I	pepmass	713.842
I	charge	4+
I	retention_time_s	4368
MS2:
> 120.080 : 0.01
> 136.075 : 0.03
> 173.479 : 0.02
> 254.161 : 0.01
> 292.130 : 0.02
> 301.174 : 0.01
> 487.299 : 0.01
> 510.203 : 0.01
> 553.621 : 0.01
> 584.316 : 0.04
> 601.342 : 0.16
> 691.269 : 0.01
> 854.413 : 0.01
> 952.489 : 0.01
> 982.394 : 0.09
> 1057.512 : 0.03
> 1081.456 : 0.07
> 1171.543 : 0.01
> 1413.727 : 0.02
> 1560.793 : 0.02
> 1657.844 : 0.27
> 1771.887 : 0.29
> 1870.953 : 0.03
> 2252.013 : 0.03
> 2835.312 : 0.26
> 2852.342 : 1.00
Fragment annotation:
y(5)	601.342
y(5)(2+)	301.174
y(8) +HVD	952.489
y(12)	1413.727
y(13) +F	1560.793
y(14) +P	1657.844
y(15) +N	1771.887
y(16) +V	1870.953
y(22)(3+)	854.413
b(2) +YQ	292.130
b(4) +AM[Oxidation]	510.203
b(8)	982.394
b(9) +V	1081.456
b(19)	2252.013
y(5)-NH3	584.316
precursor	2852.342
int PR	254.161
imm F	120.080
imm Y	136.075
Leading candidate: YQAM[Oxidation]ETNQVNPFSNFLHVDPRKSN (confidence 90%)
Mods: oxidation on M4 | Elemental formula: C124H186N36O40S | Calculated monoisotopic mass: 2851.3348 Da | Cleavages seen: 9 of 23 | Measured neutral mass: 2851.339 Da

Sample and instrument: Sampled organism(s): Homo sapiens. Conditions of this sample: run type: fraction series; strain: SK-N-MC expressing HLA-A*02:01; material: cells; health: Ewing sarcoma; treatment: untreated; extract: HLA class I peptides (bb7.2 immunoprecipitation); fraction: 3. Prep note: protease digestion skipped. Spectrometer: Orbitrap Fusion.